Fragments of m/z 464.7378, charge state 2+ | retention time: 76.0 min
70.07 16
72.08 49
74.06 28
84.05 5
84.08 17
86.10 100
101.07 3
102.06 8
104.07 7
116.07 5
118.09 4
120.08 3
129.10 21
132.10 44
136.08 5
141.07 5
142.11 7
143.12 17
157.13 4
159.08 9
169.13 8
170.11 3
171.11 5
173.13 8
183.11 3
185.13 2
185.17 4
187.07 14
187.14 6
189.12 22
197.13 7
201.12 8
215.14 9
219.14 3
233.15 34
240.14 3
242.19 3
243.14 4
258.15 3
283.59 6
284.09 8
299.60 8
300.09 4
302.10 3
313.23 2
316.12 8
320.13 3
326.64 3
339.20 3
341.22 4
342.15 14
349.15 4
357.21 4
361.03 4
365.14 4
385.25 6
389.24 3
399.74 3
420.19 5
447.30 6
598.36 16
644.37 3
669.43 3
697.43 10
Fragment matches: 132.10 -> y1, 189.12 -> y2, 385.25 -> y4, 187.07 -> b2, 316.12 -> b3, 171.11 -> y2-H2O, 159.08 -> a2, 169.13 -> int. PV-CO, 197.13 -> int. PV, 70.07 -> Imm-P, 72.08 -> Imm-V, 84.05 -> Imm-E-H2O, 86.10 -> Imm-L/I, 102.06 -> Imm-E
Proposed sequence: GEEVEPVGL
Reliability: 98%
Modified residues: none | Elemental formula: C40H65N9O16 | Calculated monoisotopic mass: 927.4549 Da | Precursor mass error: +6.6 ppm | Matched intensity: 47% | Backbone bonds with an ion: 5 of 8 | Taxon: Homo sapiens | Precursor neutral mass: 927.461 Da | Stretches of unproven order: G1-E2, V4-E5, P6-V7

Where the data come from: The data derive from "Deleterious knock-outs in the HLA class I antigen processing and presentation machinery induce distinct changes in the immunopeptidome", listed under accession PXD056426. Source species: Homo sapiens. The sample: strain: HAP1; material: cultured cells; extract: HLA class I immunopeptides (W6/32 immunoprecipitation). Note that the peptides were measured with no protease digestion. Recorded with HCD fragmentation (instrument: Q Exactive HF).